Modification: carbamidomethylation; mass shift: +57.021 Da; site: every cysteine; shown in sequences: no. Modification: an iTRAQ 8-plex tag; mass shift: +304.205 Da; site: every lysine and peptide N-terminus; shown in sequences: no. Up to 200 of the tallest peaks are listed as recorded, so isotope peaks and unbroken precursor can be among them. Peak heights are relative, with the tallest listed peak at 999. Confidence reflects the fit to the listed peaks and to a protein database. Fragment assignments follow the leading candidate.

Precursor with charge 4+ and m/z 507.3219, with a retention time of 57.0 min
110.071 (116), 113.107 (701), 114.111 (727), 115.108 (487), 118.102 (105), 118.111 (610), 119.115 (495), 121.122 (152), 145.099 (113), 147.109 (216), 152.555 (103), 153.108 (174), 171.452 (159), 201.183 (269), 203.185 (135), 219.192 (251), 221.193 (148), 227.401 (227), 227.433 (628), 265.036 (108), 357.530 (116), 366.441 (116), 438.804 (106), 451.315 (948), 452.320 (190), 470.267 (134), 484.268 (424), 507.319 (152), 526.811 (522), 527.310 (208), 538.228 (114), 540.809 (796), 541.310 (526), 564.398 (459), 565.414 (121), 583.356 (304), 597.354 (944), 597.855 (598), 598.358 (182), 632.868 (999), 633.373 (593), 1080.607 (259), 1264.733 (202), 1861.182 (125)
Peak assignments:
- 451.315: y1
- 564.398: y2
- 484.268: b5(2+)
- 1080.607: b6
- 540.809: b6(2+)
- 597.354: b7(2+)
- 1264.733: b8
- 632.868: b8(2+)
- 507.319: prec(4+)
- 113.107: reporter ion
- 114.111: reporter ion
- 115.108: reporter ion
- 118.102: reporter ion
- 118.111: reporter ion
- 119.115: reporter ion
- 121.122: reporter ion
- 452.320: y1 isotope
- 541.310: b6(2+) isotope
- 597.855: b7(2+) isotope
- 598.358: b7(2+) 2nd isotope
- 633.373: b8(2+) isotope
Best match: FDRPFLIAVVLK
Confidence: 0.99
Other possibilities: none found
Molecular formula: C84[13C]14H160N22[15N]2O21 | Monoisotopic mass: 2025.2600 Da | Matched intensity: 70% | Organism: Capra hircus | Neutral mass: 2025.258 Da

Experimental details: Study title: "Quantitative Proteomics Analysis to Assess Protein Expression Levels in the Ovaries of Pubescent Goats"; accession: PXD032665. Sample organism: Capra hircus. Sample conditions: strain: Anhui white goat; material: ovary; itraq mix: prepubertal and pubertal ovaries. The protease here was trypsin. Spectra from Q Exactive HF.